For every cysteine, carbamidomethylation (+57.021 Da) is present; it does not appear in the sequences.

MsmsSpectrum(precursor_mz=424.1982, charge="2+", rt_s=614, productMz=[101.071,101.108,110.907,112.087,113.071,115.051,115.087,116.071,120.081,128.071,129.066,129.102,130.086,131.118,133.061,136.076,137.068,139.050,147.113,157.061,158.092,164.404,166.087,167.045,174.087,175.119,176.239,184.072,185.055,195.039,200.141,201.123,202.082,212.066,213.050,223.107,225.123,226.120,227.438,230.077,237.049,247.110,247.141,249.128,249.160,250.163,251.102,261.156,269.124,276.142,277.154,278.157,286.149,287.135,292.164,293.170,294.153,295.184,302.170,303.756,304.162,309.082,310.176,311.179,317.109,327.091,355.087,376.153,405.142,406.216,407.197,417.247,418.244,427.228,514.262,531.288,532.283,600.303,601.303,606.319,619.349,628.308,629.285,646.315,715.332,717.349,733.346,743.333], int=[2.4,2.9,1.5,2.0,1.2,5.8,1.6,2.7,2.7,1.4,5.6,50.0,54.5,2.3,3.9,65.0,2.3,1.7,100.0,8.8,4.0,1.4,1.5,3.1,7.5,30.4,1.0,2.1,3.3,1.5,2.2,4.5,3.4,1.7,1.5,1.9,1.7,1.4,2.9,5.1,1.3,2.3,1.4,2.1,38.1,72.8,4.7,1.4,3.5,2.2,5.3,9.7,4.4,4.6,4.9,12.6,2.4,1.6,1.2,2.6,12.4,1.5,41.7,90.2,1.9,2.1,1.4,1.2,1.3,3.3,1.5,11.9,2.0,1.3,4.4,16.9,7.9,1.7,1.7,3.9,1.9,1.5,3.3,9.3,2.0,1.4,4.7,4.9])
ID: NSN(+0.98)NIER (0.99)
Modifications: deamidation on N3 | Chemical formula: C32H54N12O15 | Calculated mass: 846.3832 Da | Error: -1.5 ppm | Intensity explained: 16% | Bond coverage: 6 of 6 | From protein: Apolipophorins (apolpp, Q9V496) | Order taken from the database: none
Fragment annotation: imm. R-NH3 = 112.087 | y1-NH3 = 158.092 | a2 = 174.087 | y1 = 175.119 | b2-H2O = 184.072 | b2-NH3 = 185.055 | b2 = 202.082 | y2-H2O = 286.149 | y2-NH3 = 287.135 | y2 = 304.162 | b3 = 317.109 | y3 = 417.247 | y4-NH3 = 514.262 | y4 = 531.288 | y5-H2O = 628.308 | y5-NH3 = 629.285 | y5 = 646.315 | y6-H2O = 715.332 | y6 = 733.346

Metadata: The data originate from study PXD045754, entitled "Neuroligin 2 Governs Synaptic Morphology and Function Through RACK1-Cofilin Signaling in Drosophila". The sample analysed here came from Drosophila melanogaster. Experimental condition: extract: affinity pull-down. The digesting enzyme was trypsin. Run on Q Exactive, fragmented with HCD.